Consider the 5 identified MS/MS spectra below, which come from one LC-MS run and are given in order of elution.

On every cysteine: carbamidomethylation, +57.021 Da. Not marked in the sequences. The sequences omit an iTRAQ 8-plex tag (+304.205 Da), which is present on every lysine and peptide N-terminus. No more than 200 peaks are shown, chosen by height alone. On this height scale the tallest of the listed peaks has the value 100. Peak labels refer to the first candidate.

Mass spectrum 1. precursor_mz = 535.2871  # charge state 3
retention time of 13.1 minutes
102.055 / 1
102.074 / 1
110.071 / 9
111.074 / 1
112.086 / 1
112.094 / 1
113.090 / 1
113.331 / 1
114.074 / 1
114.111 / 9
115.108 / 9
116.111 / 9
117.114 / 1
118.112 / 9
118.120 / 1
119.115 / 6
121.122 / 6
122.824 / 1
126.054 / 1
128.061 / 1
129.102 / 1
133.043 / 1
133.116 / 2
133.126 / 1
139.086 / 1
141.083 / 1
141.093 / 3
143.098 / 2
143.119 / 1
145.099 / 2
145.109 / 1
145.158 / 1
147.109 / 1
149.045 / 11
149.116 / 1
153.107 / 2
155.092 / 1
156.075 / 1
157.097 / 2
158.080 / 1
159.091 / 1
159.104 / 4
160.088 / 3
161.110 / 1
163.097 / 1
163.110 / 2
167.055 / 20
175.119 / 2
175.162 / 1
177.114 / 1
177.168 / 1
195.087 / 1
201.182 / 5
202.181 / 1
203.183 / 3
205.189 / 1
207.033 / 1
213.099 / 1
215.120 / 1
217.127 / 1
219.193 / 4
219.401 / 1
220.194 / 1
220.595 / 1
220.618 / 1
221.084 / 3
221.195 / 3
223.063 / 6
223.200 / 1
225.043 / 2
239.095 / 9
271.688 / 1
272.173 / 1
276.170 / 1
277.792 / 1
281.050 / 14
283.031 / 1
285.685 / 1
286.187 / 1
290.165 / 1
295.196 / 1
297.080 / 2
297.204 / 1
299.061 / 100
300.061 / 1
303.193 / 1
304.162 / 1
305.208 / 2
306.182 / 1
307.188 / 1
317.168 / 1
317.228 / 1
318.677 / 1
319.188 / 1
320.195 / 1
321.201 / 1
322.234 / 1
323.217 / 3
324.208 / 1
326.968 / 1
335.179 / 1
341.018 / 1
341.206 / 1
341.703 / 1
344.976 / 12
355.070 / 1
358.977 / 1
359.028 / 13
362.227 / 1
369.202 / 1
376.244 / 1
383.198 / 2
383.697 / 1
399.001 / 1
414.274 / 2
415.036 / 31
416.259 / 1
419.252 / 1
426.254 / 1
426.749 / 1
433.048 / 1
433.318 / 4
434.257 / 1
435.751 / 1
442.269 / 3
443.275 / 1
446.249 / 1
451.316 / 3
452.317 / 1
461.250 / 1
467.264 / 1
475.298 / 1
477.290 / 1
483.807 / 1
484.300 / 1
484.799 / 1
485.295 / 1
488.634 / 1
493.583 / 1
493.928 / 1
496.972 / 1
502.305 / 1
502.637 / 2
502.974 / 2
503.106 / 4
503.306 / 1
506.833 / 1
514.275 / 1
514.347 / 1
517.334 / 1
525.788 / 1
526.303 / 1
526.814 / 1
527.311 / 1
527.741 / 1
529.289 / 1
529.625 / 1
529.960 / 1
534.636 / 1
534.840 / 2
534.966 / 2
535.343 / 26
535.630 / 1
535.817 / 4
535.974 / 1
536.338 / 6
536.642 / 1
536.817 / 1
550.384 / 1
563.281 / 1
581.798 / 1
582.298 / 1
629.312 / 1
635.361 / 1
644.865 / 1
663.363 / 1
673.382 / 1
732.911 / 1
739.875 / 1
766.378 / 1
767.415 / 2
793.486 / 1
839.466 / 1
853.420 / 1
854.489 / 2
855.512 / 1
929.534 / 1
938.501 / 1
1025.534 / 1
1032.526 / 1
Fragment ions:
451.316,y1 +K
550.384,y2 +V
839.466,y4 +CE
1025.534,y6 +GE
581.798,y7^2 +H
442.269,b1 +H
290.165,b2^2 +H
318.677,b3^2 +G
383.198,b4^2 +E
527.741,b6^2 +CE
414.274,a1
529.289,p-18^3
102.055,immonium E
110.071,immonium H
133.043,immonium C(cam)
114.111,reporter
115.108,reporter
116.111,reporter
117.114,reporter
118.112,reporter
118.120,reporter
119.115,reporter
121.122,reporter
111.074,immonium H iso1
383.697,b4^2 iso1
443.275,b1 iso1
452.317,y1 iso1
529.625,p-18^3 iso1
529.960,p-18^3 iso2
582.298,y7^2 iso1
Match: HHGECEVK
Probability correct: 90%

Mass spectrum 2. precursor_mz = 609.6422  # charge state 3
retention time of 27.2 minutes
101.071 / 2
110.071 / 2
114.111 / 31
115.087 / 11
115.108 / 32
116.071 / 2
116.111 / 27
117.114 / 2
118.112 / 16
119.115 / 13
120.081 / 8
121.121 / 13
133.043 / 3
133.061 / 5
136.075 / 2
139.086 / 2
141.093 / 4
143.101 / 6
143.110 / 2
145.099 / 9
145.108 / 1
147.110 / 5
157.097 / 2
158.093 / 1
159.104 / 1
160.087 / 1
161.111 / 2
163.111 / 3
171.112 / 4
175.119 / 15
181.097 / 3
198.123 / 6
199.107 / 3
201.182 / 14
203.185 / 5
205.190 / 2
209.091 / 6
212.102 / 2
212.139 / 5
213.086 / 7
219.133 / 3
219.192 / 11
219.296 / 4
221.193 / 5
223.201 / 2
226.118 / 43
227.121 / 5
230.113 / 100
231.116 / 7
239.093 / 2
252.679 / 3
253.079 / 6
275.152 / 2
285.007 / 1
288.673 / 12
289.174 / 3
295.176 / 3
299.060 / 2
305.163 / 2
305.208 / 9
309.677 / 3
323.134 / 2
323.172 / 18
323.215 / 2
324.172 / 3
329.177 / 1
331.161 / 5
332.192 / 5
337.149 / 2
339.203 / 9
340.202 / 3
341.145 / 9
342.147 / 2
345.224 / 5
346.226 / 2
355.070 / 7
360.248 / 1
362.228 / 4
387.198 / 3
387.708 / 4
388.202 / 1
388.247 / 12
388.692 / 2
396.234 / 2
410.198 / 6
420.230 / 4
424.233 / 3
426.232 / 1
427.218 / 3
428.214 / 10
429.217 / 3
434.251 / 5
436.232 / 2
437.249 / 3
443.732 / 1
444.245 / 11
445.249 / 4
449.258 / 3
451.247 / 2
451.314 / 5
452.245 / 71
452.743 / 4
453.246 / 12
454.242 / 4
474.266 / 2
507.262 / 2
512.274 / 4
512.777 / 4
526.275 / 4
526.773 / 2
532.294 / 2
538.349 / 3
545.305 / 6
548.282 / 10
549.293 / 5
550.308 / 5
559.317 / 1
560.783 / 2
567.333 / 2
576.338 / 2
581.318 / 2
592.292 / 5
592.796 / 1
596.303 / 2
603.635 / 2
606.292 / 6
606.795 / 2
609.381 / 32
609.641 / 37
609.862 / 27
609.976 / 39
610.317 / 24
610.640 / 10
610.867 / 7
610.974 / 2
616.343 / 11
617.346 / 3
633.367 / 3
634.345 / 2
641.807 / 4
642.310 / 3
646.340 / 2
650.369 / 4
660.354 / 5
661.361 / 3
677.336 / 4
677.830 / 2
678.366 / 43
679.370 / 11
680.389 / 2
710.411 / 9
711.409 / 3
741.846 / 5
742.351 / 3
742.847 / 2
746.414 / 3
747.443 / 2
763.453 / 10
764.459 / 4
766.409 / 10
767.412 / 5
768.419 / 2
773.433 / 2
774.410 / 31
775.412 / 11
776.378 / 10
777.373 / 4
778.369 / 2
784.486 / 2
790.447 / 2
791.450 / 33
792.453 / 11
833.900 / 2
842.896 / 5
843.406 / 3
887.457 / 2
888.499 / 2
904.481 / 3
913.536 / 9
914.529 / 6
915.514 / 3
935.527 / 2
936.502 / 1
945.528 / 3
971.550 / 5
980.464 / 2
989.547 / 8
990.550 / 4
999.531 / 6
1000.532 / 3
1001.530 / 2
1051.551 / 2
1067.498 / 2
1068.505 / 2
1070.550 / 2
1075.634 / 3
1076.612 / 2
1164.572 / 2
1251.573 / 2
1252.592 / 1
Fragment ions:
175.119,y1 +R
345.224,y3 +AV
474.266,y4 +E
545.305,y5 +A
616.343,y6 +A
776.378,y7 +C
388.692,y7^2
980.464,y9 +GF
1067.498,y10 +S
1251.573,y12 +SP
576.338,b2 +RD
288.673,b2^2
332.192,b3^2 +S
424.233,b5^2 +PS
904.481,b6 +G
1051.551,b7 +F
526.275,b7^2
606.292,b8^2 +C
641.807,b9^2 +A
677.336,b10^2 +A
741.846,b11^2 +E
158.093,y1-17
559.317,b2-17
646.340,b3-17
887.457,b6-17
443.732,b6-18^2
603.635,p-18^3
609.641,p^3
133.043,immonium C(cam)
114.111,reporter
115.108,reporter
116.111,reporter
117.114,reporter
118.112,reporter
119.115,reporter
121.121,reporter
289.174,b2^2 iso1
346.226,y3 iso1
526.773,b7^2 iso1
606.795,b8^2 iso1
609.976,p^3 iso1
617.346,y6 iso1
642.310,b9^2 iso1
742.351,b11^2 iso1
742.847,b11^2 iso2
1068.505,y10 iso1
Match: RDSPSGFCAAEAVR
Probability correct: 90%

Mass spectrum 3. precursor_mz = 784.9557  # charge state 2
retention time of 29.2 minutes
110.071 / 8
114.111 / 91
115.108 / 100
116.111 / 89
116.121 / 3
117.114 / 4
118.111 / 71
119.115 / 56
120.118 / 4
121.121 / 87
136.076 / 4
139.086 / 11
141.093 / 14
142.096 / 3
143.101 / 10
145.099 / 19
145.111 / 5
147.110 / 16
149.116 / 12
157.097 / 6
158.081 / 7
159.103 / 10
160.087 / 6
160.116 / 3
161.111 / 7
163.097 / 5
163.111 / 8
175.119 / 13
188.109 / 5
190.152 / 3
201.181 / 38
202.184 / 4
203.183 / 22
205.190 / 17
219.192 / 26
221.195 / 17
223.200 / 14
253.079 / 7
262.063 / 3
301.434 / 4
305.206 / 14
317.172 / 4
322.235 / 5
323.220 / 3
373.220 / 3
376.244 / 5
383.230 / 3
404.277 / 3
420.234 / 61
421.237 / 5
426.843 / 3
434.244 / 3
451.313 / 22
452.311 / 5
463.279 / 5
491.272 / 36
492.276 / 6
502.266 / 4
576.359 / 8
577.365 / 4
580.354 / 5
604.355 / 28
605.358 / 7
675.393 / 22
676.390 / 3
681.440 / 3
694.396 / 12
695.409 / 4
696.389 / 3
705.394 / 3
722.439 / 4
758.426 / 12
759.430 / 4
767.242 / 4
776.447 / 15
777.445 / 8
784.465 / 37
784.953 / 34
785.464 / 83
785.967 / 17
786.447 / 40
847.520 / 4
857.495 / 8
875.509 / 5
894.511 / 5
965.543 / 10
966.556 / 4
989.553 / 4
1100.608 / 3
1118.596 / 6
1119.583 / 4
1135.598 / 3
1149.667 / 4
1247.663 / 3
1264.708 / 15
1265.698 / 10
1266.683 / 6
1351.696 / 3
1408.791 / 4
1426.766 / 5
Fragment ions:
451.313,y1 +K
580.354,y2 +E
694.396,y3 +N
894.511,y5 +TV
965.543,y6 +A
1149.667,y8 +AL
420.234,b1 +D
491.272,b2 +A
604.355,b3 +L
675.393,b4 +A
776.447,b5 +T
875.509,b6 +V
989.553,b7 +N
1118.596,b8 +E
676.390,y3-18
758.426,b5-18
857.495,b6-18
463.279,a2
576.359,a3
784.953,p^2
114.111,reporter
115.108,reporter
116.111,reporter
116.121,reporter
117.114,reporter
118.111,reporter
119.115,reporter
120.118,reporter
121.121,reporter
421.237,b1 iso1
452.311,y1 iso1
492.276,b2 iso1
577.365,a3 iso1
605.358,b3 iso1
759.430,b5-18 iso1
777.445,b5 iso1
Match: DALATVNEK
Probability correct: 99%

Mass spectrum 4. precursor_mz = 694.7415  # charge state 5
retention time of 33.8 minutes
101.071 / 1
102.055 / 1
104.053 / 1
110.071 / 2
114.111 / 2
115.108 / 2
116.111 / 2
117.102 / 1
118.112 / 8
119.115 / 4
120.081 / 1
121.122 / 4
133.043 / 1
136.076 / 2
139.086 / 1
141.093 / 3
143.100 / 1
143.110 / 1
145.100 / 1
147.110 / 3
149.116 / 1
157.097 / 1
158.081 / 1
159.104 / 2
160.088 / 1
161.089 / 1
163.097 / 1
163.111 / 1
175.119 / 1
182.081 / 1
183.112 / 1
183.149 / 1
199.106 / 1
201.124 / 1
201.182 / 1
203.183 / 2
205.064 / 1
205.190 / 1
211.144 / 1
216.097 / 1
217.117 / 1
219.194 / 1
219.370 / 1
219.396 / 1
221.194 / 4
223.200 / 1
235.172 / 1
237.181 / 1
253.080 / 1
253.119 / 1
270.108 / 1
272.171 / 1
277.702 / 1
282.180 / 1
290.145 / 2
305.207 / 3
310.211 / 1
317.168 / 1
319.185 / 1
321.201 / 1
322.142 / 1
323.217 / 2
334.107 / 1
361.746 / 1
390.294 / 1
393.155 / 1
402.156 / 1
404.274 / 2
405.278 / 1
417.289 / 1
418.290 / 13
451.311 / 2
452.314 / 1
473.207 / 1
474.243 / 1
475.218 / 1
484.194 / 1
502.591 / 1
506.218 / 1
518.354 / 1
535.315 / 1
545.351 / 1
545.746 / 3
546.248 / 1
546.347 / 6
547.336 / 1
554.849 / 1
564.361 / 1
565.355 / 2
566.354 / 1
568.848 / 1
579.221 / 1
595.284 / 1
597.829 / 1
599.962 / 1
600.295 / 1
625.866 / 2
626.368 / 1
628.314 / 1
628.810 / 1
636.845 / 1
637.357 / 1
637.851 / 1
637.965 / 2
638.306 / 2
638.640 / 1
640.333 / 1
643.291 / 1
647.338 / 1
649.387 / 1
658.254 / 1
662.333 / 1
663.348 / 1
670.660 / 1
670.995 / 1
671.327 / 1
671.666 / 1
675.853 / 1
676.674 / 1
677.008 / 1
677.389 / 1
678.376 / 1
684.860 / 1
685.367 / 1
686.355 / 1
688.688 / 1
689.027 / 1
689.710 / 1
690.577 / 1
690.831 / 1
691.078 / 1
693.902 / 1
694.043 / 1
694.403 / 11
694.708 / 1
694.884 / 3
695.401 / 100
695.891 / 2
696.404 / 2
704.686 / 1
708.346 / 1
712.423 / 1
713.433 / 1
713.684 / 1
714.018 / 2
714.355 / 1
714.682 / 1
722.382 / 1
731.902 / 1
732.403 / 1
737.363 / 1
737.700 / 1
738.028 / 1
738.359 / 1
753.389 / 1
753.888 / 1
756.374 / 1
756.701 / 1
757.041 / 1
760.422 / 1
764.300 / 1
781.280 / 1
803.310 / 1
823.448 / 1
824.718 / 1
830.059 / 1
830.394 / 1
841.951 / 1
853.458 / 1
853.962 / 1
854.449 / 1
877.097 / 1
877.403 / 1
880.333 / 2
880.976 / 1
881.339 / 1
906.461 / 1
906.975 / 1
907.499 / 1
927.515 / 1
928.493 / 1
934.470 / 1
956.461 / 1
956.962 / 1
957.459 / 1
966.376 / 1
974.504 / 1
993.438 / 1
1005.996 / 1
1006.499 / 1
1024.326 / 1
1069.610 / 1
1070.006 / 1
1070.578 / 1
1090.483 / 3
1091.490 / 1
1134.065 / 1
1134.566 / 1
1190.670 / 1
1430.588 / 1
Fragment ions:
451.311,y1 +K
565.355,y2 +N
712.423,y3 +F
927.515,y5 +SQ
628.314,b8^2
684.860,b9^2 +I
753.389,b10^2 +H
502.591,b10^3
599.962,b12^3 +YE
956.461,b13^2 +N
637.965,b13^3
1005.996,b14^2 +V
670.995,b14^3
1070.006,b15^2 +Q
713.684,b15^3
737.363,b16^3 +A
1134.065,b17^2 +G
756.374,b17^3
877.403,b20^3 +M(+15.99)ES
823.448,y4-17
675.853,b9-18^2
101.071,immonium Q
102.055,immonium E
104.053,immonium M
110.071,immonium H
136.076,immonium Y
114.111,reporter
115.108,reporter
116.111,reporter
117.102,reporter
118.112,reporter
119.115,reporter
121.122,reporter
452.314,y1 iso1
566.354,y2 iso1
600.295,b12^3 iso1
628.810,b8^2 iso1
671.327,b14^3 iso1
671.666,b14^3 iso2
685.367,b9^2 iso1
714.018,b15^3 iso1
714.355,b15^3 iso2
737.700,b16^3 iso1
738.028,b16^3 iso2
738.359,b16^3 iso3
753.888,b10^2 iso1
956.962,b13^2 iso1
957.459,b13^2 iso2
1006.499,b14^2 iso1
1134.566,b17^2 iso1
Match: NDRDSYVTIHYENVQAGM(+15.99)ESQFNK
Probability correct: 98%

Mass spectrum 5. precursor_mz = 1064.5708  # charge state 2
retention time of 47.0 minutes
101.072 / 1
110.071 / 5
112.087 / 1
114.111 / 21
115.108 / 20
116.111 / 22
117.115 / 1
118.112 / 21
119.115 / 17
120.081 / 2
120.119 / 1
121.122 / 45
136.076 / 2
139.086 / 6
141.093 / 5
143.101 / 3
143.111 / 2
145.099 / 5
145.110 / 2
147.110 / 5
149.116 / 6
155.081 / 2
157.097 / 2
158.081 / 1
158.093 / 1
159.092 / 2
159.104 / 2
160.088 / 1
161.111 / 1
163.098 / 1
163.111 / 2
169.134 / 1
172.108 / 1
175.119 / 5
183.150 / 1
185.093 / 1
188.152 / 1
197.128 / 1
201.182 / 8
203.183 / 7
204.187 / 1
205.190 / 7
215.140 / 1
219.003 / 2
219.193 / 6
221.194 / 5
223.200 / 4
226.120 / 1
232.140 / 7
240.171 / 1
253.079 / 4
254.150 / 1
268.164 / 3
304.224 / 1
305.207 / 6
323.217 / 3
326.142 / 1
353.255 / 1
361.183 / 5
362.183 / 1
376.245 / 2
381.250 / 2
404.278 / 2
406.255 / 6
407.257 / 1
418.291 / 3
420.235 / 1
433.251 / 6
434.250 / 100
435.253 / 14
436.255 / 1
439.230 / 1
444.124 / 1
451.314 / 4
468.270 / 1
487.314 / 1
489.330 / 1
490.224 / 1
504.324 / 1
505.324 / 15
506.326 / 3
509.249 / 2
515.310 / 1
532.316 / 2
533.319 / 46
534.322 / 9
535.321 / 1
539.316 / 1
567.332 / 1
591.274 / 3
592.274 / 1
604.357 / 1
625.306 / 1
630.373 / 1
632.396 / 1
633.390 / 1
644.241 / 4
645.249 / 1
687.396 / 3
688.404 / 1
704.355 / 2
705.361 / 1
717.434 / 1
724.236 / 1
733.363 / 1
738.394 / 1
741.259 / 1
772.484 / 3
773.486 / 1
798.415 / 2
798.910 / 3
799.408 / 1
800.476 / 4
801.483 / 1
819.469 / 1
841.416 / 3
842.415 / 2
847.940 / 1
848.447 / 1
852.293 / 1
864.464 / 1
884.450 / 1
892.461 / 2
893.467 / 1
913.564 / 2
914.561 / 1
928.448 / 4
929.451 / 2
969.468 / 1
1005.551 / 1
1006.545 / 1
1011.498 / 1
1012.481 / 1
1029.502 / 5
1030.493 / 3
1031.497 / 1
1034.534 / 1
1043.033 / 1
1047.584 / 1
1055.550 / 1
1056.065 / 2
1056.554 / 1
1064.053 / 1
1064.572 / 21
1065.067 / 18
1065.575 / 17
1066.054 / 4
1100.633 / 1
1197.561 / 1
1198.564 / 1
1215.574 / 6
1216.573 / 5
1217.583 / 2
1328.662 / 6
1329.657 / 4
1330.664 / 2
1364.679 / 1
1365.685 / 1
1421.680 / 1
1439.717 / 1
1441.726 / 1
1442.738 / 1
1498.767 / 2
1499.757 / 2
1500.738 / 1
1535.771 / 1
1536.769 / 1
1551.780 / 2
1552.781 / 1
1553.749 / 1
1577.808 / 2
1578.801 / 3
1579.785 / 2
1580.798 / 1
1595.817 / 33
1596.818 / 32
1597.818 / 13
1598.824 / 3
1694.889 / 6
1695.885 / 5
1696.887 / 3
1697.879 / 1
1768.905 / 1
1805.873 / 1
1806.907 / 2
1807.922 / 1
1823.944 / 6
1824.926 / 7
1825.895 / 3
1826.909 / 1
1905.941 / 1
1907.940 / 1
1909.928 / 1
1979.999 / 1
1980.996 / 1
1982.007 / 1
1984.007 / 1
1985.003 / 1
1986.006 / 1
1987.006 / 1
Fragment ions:
175.119,y1 +R
232.140,y2 +G
361.183,y3 +E
490.224,y4 +E
591.274,y5 +T
704.355,y6 +L
841.416,y7 +H
928.448,y8 +S
1029.502,y9 +T
1215.574,y10 +W
1328.662,y11 +L
1441.726,y12 +I
1498.767,y13 +G
1595.817,y14 +P
798.415,y14^2
1694.889,y15 +V
847.940,y15^2
434.250,b1 +E
533.319,b2 +V
630.373,b3 +P
687.396,b4 +G
800.476,b5 +I
913.564,b6 +L
158.093,y1-17
1011.498,y9-18
1012.481,y9-17
1197.561,y10-18
1577.808,y14-18
1578.801,y14-17
515.310,b2-18
406.255,a1
505.324,a2
772.484,a5
1055.550,p-18^2
1056.065,p-17^2
1064.572,p^2
155.081,int. PG
169.134,int. VP-28
197.128,int. VP
215.140,int. LT
254.150,int. VPG
268.164,int. PGI
381.250,int. PGIL
439.230,int. TSHL
567.332,int. PGILW
110.071,immonium H
112.087,immonium R-17
159.092,immonium W
114.111,reporter
115.108,reporter
116.111,reporter
117.115,reporter
118.112,reporter
119.115,reporter
120.119,reporter
121.122,reporter
362.183,y3 iso1
407.257,a1 iso1
435.253,b1 iso1
436.255,b1 iso2
506.326,a2 iso1
534.322,b2 iso1
535.321,b2 iso2
592.274,y5 iso1
688.404,b4 iso1
705.361,y6 iso1
773.486,a5 iso1
798.910,y14^2 iso1
799.408,y14^2 iso2
801.483,b5 iso1
842.415,y7 iso1
848.447,y15^2 iso1
914.561,b6 iso1
929.451,y8 iso1
1065.067,p^2 iso1
1065.575,p^2 iso2
1198.564,y10-18 iso1
1216.573,y10 iso1
1217.583,y10 iso2
1329.657,y11 iso1
1330.664,y11 iso2
1442.738,y12 iso1
1596.818,y14 iso1
1597.818,y14 iso2
1598.824,y14 iso3
1695.885,y15 iso1
1696.887,y15 iso2
1697.879,y15 iso3
Match: EVPGILWTSHLTEEGR
Probability correct: 99%

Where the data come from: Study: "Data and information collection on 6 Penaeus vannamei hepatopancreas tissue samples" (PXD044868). This one is from Penaeus vannamei. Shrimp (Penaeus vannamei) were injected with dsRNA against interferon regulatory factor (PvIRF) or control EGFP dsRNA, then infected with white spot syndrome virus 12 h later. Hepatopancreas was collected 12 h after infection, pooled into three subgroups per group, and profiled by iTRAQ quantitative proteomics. Sample details: material: hepatopancreas; treatment: white spot syndrome virus infection; time: 12 h post infection. Digestion enzyme: trypsin. Which instrument? Q Exactive HF.